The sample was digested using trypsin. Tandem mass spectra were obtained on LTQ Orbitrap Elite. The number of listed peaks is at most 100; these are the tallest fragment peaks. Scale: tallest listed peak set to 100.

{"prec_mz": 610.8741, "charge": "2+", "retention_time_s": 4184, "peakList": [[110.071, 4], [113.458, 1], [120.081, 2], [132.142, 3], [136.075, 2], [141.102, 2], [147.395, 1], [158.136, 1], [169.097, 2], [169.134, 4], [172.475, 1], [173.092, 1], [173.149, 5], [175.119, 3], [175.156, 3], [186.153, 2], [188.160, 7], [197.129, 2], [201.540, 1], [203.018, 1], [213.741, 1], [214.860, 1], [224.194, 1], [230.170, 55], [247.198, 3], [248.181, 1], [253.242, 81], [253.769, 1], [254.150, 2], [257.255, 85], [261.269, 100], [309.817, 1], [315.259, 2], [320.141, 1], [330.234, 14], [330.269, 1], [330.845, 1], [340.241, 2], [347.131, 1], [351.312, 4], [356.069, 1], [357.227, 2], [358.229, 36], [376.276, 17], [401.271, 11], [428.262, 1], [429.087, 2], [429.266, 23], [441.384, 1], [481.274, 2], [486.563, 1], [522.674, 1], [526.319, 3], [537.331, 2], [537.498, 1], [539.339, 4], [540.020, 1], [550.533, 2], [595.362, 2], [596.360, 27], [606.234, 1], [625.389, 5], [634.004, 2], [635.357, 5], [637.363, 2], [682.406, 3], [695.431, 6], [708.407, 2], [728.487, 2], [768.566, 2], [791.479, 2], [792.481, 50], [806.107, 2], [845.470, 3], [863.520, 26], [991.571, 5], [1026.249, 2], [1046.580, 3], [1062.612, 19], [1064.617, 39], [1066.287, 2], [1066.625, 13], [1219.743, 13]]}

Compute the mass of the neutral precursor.
Applying (m/z − 1.00728) × 2 yields 1219.734 Da.

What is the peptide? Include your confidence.
[TMT6plex]-QAPVGYK[TMT6plex]
ID confidence: almost certain
Runners-up: none close

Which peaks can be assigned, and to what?
230.17  tag ion
792.48  y5
358.23  b1
596.36  y3
863.52  y6
429.27  b2
376.28  y1
330.23  a1
401.27  a2
695.43  y4
625.39  b4
539.34  y2
682.41  b5
526.32  b3
845.47  b6
254.15  int(PVG)
136.08  immonium Y